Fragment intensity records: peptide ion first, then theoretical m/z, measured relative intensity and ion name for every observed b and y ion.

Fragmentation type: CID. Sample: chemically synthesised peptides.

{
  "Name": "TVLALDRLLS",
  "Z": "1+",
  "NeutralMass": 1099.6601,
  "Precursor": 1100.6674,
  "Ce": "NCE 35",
  "mass": [385.24, 488.32, 498.33, 603.35, 613.36, 716.43, 769.46, 787.47, 882.54, 900.55, 995.62, 999.62],
  "RelativeIntensity": [3, 42, 3, 4, 2, 5, 28, 4, 38, 5, 100, 2],
  "ann": ["b(4)", "y(4)", "b(5)", "y(5)", "b(6)", "y(6)", "b(7)", "y(7)", "b(8)", "y(8)", "b(9)", "y(9)"]
}

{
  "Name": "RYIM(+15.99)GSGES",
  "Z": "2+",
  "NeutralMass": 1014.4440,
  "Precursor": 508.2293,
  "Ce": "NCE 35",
  "mass": [235.09, 292.11, 320.17, 391.19, 433.26, 436.17, 455.71, 580.29, 583.20, 637.31, 696.29, 724.34, 781.37, 910.41],
  "RelativeIntensity": [1, 7, 2, 2, 18, 13, 100, 25, 14, 3, 2, 25, 11, 26],
  "ann": ["y(2)", "y(3)", "b(2)", "b(7)++", "b(3)", "y(5)", "b(8)++", "b(4)", "y(6)", "b(5)", "y(7)", "b(6)", "b(7)", "b(8)"]
}

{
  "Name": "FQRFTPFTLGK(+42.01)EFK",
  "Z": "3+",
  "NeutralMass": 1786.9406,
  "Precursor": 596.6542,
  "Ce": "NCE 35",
  "mass": [276.13, 294.18, 325.68, 340.68, 382.22, 389.21, 423.22, 432.74, 462.74, 513.26, 554.81, 569.81, 579.30, 650.35, 680.35, 683.37, 747.89, 756.91, 763.43, 777.40, 821.42, 864.48, 924.47, 1011.55, 1025.52, 1108.60, 1138.60],
  "RelativeIntensity": [3, 10, 2, 6, 11, 7, 5, 15, 21, 33, 26, 74, 5, 100, 29, 6, 14, 3, 26, 1, 17, 21, 10, 3, 7, 3, 1],
  "ann": ["b(2)", "y(2)", "y(5)++", "b(5)++", "y(6)++", "b(6)++", "y(3)", "y(7)++", "b(7)++", "b(8)++", "y(9)++", "b(9)++", "b(4)", "y(5)", "b(5)", "b(11)++", "b(12)++", "y(12)++", "y(6)", "b(6)", "b(13)++", "y(7)", "b(7)", "y(8)", "b(8)", "y(9)", "b(9)"]
}

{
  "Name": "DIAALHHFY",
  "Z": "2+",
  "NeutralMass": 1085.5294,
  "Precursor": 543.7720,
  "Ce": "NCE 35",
  "mass": [182.08, 229.12, 300.16, 329.15, 358.68, 371.19, 379.70, 394.20, 429.72, 453.24, 466.21, 484.28, 486.26, 603.27, 621.34, 716.35, 758.39, 787.39, 858.43, 905.46],
  "RelativeIntensity": [4, 31, 30, 22, 6, 25, 7, 8, 100, 55, 24, 9, 35, 38, 11, 34, 41, 38, 65, 6],
  "ann": ["y(1)", "b(2)", "b(3)", "y(2)", "y(5)++", "b(4)", "b(7)++", "y(6)++", "y(7)++", "b(8)++", "y(3)", "b(5)", "y(8)++", "y(4)", "b(6)", "y(5)", "b(7)", "y(6)", "y(7)", "b(8)"]
}

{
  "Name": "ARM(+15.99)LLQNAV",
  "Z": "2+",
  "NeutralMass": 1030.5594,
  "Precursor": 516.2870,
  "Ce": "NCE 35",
  "mass": [189.12, 228.15, 303.17, 365.21, 375.18, 422.23, 431.22, 457.75, 480.77, 488.26, 544.31, 601.35, 729.41, 804.43, 843.45, 914.49],
  "RelativeIntensity": [5, 2, 7, 3, 1, 10, 17, 100, 5, 17, 4, 29, 23, 2, 11, 6],
  "ann": ["y(2)", "b(2)", "y(3)", "b(6)++", "b(3)", "b(7)++", "y(4)", "b(8)++", "y(8)++", "b(4)", "y(5)", "b(5)", "b(6)", "y(7)", "b(7)", "b(8)"]
}

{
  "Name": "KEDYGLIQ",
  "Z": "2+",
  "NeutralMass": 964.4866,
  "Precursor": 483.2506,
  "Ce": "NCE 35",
  "mass": [147.08, 260.16, 373.24, 410.22, 430.27, 536.24, 593.33, 706.34, 708.36, 819.42, 837.40],
  "RelativeIntensity": [21, 21, 4, 4, 5, 6, 5, 34, 3, 100, 3],
  "ann": ["y(1)", "y(2)", "y(3)", "b(7)++", "y(4)", "b(4)", "y(5)", "b(6)", "y(6)", "b(7)", "y(7)"]
}

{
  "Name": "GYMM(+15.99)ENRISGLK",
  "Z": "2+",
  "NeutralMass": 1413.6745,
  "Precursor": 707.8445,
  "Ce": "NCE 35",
  "mass": [221.09, 260.20, 317.22, 352.13, 394.24, 404.25, 449.68, 458.76, 499.17, 506.22, 517.33, 532.28, 549.74, 578.25, 597.80, 628.21, 634.79, 673.44, 679.33, 787.48, 898.35, 916.52, 1011.44, 1063.56, 1098.47, 1155.49, 1194.60, 1268.58],
  "RelativeIntensity": [3, 8, 19, 7, 3, 35, 3, 3, 5, 4, 13, 15, 3, 13, 56, 7, 11, 15, 100, 36, 25, 25, 28, 12, 19, 23, 5, 57],
  "ann": ["b(2)", "y(2)", "y(3)", "b(3)", "y(7)++", "y(4)", "b(7)++", "y(8)++", "b(4)", "b(8)++", "y(5)", "y(9)++", "b(9)++", "b(10)++", "y(10)++", "b(5)", "b(11)++", "y(6)", "y(11)++", "y(7)", "b(7)", "y(8)", "b(8)", "y(9)", "b(9)", "b(10)", "y(10)", "b(11)"]
}

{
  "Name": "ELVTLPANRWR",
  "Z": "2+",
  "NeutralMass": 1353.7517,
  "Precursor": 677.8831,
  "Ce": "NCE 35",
  "mass": [243.13, 342.20, 361.20, 400.22, 443.25, 456.76, 497.79, 507.29, 517.30, 556.33, 590.83, 613.36, 631.34, 653.39, 702.38, 799.43, 912.52, 994.57, 1013.56, 1112.63, 1180.65],
  "RelativeIntensity": [10, 6, 11, 11, 8, 12, 1, 19, 3, 16, 5, 100, 10, 3, 2, 53, 9, 11, 9, 2, 15],
  "ann": ["b(2)", "b(3)", "y(2)", "y(6)++", "b(4)", "y(7)++", "b(9)++", "y(8)++", "y(3)", "b(5)", "b(10)++", "y(10)++", "y(4)", "b(6)", "y(5)", "y(6)", "y(7)", "b(9)", "y(8)", "y(9)", "b(10)"]
}

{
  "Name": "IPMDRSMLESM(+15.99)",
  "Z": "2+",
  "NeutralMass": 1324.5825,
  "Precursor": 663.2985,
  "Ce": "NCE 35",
  "mass": [211.14, 253.09, 382.13, 416.20, 457.21, 495.21, 537.26, 558.23, 580.78, 606.76, 613.31, 626.25, 700.34, 713.28, 831.39, 869.39, 944.47, 984.41, 1073.51, 1115.45, 1160.54, 1212.51],
  "RelativeIntensity": [2, 22, 5, 1, 4, 8, 5, 3, 9, 100, 7, 3, 2, 2, 23, 5, 34, 7, 41, 14, 15, 7],
  "ann": ["b(2)", "y(2)", "y(3)", "b(7)++", "b(4)", "y(4)", "b(9)++", "y(9)++", "b(10)++", "y(10)++", "b(5)", "y(5)", "b(6)", "y(6)", "b(7)", "y(7)", "b(8)", "y(8)", "b(9)", "y(9)", "b(10)", "y(10)"]
}

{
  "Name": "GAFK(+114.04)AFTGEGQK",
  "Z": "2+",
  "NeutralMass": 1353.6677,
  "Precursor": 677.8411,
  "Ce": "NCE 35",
  "mass": [276.13, 332.19, 461.24, 518.26, 540.28, 589.31, 604.79, 613.81, 619.30, 649.33, 736.38, 766.37, 837.43, 894.45, 1023.49, 1079.55, 1080.51, 1208.57, 1226.62],
  "RelativeIntensity": [3, 12, 16, 59, 32, 22, 3, 69, 33, 8, 17, 55, 100, 3, 11, 7, 5, 9, 2],
  "ann": ["b(3)", "y(3)", "y(4)", "y(5)", "y(9)++", "b(5)", "b(11)++", "y(10)++", "y(6)", "y(11)++", "b(6)", "y(7)", "b(7)", "b(8)", "b(9)", "y(9)", "b(10)", "b(11)", "y(10)"]
}

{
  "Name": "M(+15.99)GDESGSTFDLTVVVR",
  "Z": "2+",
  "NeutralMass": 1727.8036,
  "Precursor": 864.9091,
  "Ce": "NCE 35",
  "mass": [274.19, 320.09, 373.26, 449.13, 472.32, 525.30, 536.17, 573.37, 593.19, 640.85, 680.22, 686.46, 705.37, 762.88, 781.27, 791.39, 801.48, 928.34, 948.55, 1043.36, 1049.60, 1136.63, 1156.45, 1193.65, 1257.49, 1280.68, 1356.56, 1409.73, 1455.63, 1524.75, 1554.70, 1581.78],
  "RelativeIntensity": [11, 12, 59, 15, 42, 7, 39, 61, 8, 4, 12, 39, 4, 16, 8, 6, 75, 12, 79, 20, 75, 42, 22, 100, 18, 75, 21, 24, 19, 6, 22, 4],
  "ann": ["y(2)", "b(3)", "y(3)", "b(4)", "y(4)", "y(9)++", "b(5)", "y(5)", "b(6)", "y(12)++", "b(7)", "y(6)", "y(13)++", "y(14)++", "b(8)", "y(15)++", "y(7)", "b(9)", "y(8)", "b(10)", "y(9)", "y(10)", "b(11)", "y(11)", "b(12)", "y(12)", "b(13)", "y(13)", "b(14)", "y(14)", "b(15)", "y(15)"]
}

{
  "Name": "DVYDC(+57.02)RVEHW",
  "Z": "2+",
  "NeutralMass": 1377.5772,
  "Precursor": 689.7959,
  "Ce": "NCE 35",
  "mass": [205.10, 215.10, 342.16, 378.17, 443.70, 471.20, 493.19, 501.22, 519.22, 570.27, 582.75, 587.75, 632.28, 653.22, 726.37, 809.32, 886.40, 908.39, 1001.43, 1037.44, 1164.49, 1174.49],
  "RelativeIntensity": [2, 3, 13, 2, 24, 5, 3, 5, 3, 4, 42, 100, 51, 8, 3, 6, 24, 12, 11, 58, 9, 16],
  "ann": ["y(1)", "b(2)", "y(2)", "b(3)", "y(6)++", "y(3)", "b(4)", "y(7)++", "b(8)++", "y(4)", "y(8)++", "b(9)++", "y(9)++", "b(5)", "y(5)", "b(6)", "y(6)", "b(7)", "y(7)", "b(8)", "y(8)", "b(9)"]
}

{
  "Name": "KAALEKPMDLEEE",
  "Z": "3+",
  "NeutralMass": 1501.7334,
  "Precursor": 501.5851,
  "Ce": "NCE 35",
  "mass": [148.06, 277.10, 321.20, 435.25, 492.76, 495.73, 513.30, 549.30, 613.83, 678.35, 687.83],
  "RelativeIntensity": [4, 4, 3, 2, 5, 2, 4, 7, 26, 100, 2],
  "ann": ["y(1)", "y(2)", "b(6)++", "b(8)++", "b(9)++", "y(8)++", "b(5)", "b(10)++", "b(11)++", "b(12)++", "y(12)++"]
}